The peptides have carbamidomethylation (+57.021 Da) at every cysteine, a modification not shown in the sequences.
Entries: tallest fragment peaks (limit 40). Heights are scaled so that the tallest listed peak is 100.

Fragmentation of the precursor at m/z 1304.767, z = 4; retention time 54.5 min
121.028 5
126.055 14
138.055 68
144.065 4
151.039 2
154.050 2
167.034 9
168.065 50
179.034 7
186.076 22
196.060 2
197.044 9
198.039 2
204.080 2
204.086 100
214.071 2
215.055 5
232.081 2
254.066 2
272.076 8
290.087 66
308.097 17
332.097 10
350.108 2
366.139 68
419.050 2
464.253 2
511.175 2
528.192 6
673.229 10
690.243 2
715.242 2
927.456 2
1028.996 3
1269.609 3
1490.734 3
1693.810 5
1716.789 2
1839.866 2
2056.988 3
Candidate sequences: unknown
Precursor neutral mass: 5215.039 Da

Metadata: Sample organism: Mus musculus. Sample conditions: material: blood plasma. The digestion used trypsin. The data were collected using HCD fragmentation.